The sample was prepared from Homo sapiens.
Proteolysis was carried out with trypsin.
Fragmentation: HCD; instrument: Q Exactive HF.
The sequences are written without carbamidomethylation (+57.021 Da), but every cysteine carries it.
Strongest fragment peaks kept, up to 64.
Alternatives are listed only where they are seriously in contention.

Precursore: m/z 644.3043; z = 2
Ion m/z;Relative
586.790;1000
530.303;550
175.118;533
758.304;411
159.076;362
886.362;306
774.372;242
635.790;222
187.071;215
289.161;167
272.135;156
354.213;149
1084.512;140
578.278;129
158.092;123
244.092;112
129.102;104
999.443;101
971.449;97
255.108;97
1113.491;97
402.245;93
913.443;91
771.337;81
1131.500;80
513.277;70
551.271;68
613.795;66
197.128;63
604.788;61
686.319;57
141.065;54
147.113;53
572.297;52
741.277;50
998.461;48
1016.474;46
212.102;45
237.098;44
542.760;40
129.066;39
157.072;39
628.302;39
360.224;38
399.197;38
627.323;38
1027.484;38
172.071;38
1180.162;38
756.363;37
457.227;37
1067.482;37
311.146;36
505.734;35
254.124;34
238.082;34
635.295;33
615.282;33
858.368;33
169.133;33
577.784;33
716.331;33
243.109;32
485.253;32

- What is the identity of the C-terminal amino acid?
  Arginine (R).

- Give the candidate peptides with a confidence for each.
  DAGNREDQINR (confidence 99%)

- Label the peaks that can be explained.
  175.12 (y1) | 289.16 (y2) | 402.25 (y3) | 530.30 (y4) | 774.37 (y6) | 551.27 (y9(2+)) | 586.79 (y10(2+)) | 187.07 (b2) | 244.09 (b3) | 758.30 (b7) | 886.36 (b8) | 999.44 (b9) | 1113.49 (b10) | 158.09 (y1-NH3) | 272.14 (y2-NH3) | 513.28 (y4-NH3) | 627.32 (y5-H2O) | 628.30 (y5-NH3) | 756.36 (y6-H2O) | 913.44 (y7-NH3) | 457.23 (y7-NH3(2+)) | 1027.48 (y8-NH3) | 1084.51 (y9-NH3) | 542.76 (y9-NH3(2+)) | 577.78 (y10-H2O(2+)) | 578.28 (y10-NH3(2+)) | 741.28 (b7-NH3) | 159.08 (a2) | 858.37 (a8) | 971.45 (a9) | 635.30 (p-H2O(2+)) | 635.79 (p-NH3(2+)) | 129.07 (internal AG) | 172.07 (internal GN) | 243.11 (internal AGN)